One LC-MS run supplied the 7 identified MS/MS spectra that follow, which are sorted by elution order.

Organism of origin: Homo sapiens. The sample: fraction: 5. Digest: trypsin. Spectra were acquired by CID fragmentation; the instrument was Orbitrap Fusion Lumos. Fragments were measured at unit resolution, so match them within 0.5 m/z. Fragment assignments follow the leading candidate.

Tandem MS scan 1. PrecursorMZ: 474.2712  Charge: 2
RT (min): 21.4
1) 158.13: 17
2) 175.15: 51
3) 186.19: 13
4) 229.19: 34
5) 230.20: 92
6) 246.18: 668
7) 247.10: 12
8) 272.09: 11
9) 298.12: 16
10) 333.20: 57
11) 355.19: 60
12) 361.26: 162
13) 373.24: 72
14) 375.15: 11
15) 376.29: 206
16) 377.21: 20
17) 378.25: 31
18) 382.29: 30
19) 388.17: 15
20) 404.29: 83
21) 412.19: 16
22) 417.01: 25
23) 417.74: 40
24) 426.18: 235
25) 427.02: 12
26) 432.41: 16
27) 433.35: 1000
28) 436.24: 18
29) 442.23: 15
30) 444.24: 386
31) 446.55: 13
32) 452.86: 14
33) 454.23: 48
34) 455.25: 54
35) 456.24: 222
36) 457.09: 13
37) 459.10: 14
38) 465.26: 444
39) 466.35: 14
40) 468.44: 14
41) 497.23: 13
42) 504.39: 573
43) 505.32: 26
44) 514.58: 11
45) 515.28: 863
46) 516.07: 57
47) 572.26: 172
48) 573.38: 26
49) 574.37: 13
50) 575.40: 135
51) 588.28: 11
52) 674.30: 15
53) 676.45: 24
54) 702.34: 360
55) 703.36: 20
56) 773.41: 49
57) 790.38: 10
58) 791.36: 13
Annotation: 376.29: y1 +K(+229.16); 433.35: y2 +G; 504.39: y3 +A; 575.40: y4 +A; 676.45: y5 +T; 382.29: y6++ +S; 417.74: y7++ +A; 373.24: b4; 444.24: b5 +A; 515.28: b6 +A; 572.26: b7 +G; 355.19: b4-H2O; 426.18: b5-H2O; 465.26: p-H2O++; 377.21: y1 13C; 427.02: b5-H2O 13C; 505.32: y3 13C; 573.38: b7 13C
Peptide call: (+42.01)-AASTAAGK(+229.16) [0.99]

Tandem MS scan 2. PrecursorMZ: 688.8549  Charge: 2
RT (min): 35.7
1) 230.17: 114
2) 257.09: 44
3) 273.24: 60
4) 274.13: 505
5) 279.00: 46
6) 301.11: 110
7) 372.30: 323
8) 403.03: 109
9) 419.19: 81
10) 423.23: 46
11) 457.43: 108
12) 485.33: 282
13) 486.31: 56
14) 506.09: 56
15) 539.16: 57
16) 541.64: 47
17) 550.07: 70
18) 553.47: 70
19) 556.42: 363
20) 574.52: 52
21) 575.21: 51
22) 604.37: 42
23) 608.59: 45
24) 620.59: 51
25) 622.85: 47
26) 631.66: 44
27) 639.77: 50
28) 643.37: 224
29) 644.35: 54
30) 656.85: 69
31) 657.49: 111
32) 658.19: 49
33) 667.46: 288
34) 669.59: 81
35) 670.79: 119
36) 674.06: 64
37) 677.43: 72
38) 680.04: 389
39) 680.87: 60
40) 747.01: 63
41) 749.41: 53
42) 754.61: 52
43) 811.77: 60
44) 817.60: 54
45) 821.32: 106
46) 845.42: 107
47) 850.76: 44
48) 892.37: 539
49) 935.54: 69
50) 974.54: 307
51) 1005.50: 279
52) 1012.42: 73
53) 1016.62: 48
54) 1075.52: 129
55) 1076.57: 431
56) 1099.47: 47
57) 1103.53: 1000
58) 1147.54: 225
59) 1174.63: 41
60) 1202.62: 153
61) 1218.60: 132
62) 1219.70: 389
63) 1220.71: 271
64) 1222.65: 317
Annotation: 274.13: y2 +VR; 821.32: y6; 892.37: y7 +A; 1005.50: y8 +I; 1076.57: y9 +A; 301.11: b1 +(+229.16)-A; 372.30: b2 +A; 485.33: b3 +I; 556.42: b4 +A; 845.42: b6 +EC(+57.02); 974.54: b7 +E; 1103.53: b8 +E; 1202.62: b9 +V; 257.09: y2-NH3; 667.46: b5-H2O; 273.24: a1; 457.43: a3; 1075.52: a8; 1174.63: a9; 680.04: p-H2O++; 486.31: b3 13C
Peptide call: (+229.16)-AAIAEC(+57.02)EEVR [0.99]

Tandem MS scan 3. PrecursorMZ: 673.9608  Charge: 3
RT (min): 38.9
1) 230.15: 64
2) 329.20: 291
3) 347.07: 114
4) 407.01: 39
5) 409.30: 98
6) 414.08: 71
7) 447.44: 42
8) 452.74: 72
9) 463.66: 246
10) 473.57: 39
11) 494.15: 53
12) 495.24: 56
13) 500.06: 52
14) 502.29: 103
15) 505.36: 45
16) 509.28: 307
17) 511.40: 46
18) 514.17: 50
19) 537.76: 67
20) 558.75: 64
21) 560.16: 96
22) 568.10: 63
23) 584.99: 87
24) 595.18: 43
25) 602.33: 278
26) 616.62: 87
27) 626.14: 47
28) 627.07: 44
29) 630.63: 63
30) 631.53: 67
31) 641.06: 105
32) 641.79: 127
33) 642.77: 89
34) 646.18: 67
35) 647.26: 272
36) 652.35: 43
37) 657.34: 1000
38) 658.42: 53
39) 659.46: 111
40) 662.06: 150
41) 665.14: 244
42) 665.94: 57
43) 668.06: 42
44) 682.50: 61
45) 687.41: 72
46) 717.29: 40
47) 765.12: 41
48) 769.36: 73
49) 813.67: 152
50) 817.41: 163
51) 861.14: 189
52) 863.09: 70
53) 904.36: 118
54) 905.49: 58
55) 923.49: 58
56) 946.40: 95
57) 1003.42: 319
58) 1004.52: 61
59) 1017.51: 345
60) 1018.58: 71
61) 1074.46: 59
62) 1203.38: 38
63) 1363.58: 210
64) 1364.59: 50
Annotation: 560.16: y4; 657.34: y5 +P; 329.20: y5++; 817.41: y6 +C(+57.02); 409.30: y6++; 946.40: y7 +E; 1003.42: y8 +G; 502.29: y8++; 558.75: y9++ +I; 687.41: y11++ +PC(+57.02); 647.26: b3 +(+229.16)-C(+57.02)QE; 904.36: b5 +PC(+57.02); 1017.51: b6 +I; 509.28: b6++; 1074.46: b7 +G; 537.76: b7++; 602.33: b8++ +E; 1363.58: b9 +C(+57.02); 682.50: b9++; 923.49: b13++; 658.42: y5 13C; 905.49: b5 13C; 1004.52: y8 13C; 1018.58: b6 13C; 1364.59: b9 13C
Peptide call: (+229.16)-C(+57.02)QEPC(+57.02)IGEC(+57.02)PPC(+57.02)QR [0.99]

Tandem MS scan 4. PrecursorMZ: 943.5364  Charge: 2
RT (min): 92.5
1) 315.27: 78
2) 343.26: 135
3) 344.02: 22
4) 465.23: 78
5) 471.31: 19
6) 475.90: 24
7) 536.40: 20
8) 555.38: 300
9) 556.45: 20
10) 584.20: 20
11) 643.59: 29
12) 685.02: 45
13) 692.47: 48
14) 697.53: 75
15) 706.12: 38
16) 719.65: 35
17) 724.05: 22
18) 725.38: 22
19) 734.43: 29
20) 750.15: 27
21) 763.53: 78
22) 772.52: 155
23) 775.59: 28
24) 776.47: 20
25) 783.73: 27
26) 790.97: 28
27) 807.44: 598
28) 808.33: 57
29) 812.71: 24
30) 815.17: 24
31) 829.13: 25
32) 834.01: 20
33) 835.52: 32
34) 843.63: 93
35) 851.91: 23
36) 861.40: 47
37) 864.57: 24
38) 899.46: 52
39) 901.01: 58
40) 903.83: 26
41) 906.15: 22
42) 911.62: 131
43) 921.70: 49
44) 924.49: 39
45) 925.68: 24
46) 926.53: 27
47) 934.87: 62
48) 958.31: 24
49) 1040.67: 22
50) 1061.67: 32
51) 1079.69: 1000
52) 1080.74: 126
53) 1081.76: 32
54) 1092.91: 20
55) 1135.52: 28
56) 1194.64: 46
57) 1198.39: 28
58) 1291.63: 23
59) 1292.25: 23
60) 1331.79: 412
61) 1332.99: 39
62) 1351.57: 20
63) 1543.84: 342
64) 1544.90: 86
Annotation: 911.62: y8; 1079.69: y10 +PA; 1194.64: y11 +D; 1331.79: y12 +H; 724.05: y13++ +D; 1543.84: y14 +P; 772.52: y14++; 343.26: b1 +(+229.16)-I; 555.38: b3 +PD; 692.47: b4 +H; 807.44: b5 +D; 1061.67: y10-H2O; 315.27: a1; 556.45: b3 13C; 808.33: b5 13C; 1080.74: y10 13C; 1332.99: y12 13C; 1544.90: y14 13C
Peptide call: (+229.16)-IPDHDPAPNVTVLLR [0.99]

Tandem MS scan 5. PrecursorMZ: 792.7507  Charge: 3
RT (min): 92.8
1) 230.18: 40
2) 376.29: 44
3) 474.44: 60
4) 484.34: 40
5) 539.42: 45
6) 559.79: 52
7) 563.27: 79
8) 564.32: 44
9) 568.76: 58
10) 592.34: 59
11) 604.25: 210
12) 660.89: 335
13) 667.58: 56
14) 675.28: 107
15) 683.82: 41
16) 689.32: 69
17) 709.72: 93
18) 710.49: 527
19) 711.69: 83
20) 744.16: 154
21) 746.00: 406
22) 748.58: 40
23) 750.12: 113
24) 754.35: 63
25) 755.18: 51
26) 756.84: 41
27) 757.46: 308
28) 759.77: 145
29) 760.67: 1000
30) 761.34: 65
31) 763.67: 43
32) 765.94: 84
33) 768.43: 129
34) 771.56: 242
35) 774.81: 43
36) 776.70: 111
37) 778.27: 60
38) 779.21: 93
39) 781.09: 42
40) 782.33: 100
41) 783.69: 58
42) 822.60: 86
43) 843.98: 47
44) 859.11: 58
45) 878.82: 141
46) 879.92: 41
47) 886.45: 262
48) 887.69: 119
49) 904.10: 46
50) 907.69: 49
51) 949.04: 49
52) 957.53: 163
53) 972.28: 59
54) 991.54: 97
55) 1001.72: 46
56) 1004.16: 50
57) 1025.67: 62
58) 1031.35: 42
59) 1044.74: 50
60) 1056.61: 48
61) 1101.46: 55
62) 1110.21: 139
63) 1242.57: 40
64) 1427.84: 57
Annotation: 757.46: y7; 886.45: y8 +E; 957.53: y9 +A; 1056.61: y10 +V; 604.25: b11++; 660.89: b12++ +L; 710.49: b13++ +V; 746.00: b14++ +A; 859.11: b16++ +EP; 675.28: b5-H2O
Peptide call: (+229.16)-STGSMSVVSAALVAEPVQNGSR [0.90]

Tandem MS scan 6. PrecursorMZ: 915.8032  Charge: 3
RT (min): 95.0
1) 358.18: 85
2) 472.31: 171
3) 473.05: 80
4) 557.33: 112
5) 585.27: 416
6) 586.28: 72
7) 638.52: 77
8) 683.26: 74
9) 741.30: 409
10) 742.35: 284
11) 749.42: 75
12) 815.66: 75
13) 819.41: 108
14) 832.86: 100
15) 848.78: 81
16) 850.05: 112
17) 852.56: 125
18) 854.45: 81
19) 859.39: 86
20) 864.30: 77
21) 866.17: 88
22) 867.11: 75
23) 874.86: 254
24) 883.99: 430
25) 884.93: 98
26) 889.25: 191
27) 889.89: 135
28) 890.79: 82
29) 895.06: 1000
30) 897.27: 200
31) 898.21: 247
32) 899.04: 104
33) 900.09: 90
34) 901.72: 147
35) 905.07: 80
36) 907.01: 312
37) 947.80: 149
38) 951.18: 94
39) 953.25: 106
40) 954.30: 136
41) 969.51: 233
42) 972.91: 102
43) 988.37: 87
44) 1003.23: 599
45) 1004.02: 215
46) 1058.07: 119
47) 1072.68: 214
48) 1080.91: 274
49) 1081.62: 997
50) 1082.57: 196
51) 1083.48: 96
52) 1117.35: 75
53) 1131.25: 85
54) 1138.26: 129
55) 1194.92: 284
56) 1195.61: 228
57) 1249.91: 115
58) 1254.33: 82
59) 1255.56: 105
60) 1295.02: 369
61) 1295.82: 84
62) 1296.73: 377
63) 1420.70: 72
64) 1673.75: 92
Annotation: 741.30: y5; 832.86: y14++; 889.25: y15++ +L; 1080.91: y19++; 1194.92: y21++ +NI; 358.18: b1 +(+229.16)-Q; 472.31: b2 +N; 585.27: b3 +I; 969.51: b7; 819.41: b14++; 897.27: b15++ +R; 1003.23: b17++ +PD; 557.33: a3; 953.25: y7 or y16++; 586.28: b3 13C
Peptide call: (+229.16)-QNIPASELPVAVTSRPDC(+57.02)YWGR [0.90]

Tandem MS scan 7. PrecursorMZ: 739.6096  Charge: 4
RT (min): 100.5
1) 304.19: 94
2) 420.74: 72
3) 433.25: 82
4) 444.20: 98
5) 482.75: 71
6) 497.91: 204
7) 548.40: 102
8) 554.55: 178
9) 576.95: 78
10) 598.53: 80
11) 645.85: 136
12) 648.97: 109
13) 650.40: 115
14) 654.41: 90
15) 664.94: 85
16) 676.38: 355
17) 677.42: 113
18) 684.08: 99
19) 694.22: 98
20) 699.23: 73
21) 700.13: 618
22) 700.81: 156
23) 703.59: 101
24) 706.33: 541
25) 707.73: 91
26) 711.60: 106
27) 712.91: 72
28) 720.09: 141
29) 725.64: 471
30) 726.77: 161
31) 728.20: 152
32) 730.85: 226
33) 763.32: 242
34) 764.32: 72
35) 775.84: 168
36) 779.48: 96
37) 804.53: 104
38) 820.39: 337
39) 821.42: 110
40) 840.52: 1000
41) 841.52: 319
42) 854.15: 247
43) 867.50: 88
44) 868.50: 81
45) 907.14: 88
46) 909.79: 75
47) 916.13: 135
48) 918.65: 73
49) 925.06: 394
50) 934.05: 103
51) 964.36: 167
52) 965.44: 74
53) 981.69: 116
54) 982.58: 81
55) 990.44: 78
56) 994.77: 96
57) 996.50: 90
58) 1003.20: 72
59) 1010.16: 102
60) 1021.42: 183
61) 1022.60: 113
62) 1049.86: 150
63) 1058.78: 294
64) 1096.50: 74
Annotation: 304.19: y2 +ER; 433.25: y3 +E; 706.33: y5 +C(+57.02)L; 763.32: y6 +G; 820.39: y7 +G; 964.36: y9 +GS; 482.75: y9++; 1021.42: y10 +G; 703.59: y14++; 867.50: y17++ +NDV; 925.06: y18++ +D; 981.69: y19++ +L; 1010.16: y20++ +G; 1058.78: y21++ +P; 444.20: b2 +(+229.16)-DV; 654.41: b4 +PL; 725.64: b5 +A; 840.52: b6 +D; 420.74: b6++; 775.84: b13++; 804.53: b14++ +G; 854.15: b15++ +V; 918.65: b16++ +E; 996.50: b18++ +VG; 726.77: b5 13C; 764.32: y6 13C; 821.42: y7 13C; 841.52: b6 13C; 965.44: y9 13C; 1022.60: y10 13C
Peptide call: (+229.16)-DVPLADPGLDNDVGVEVGGSGGC(+57.02)LEER [0.99]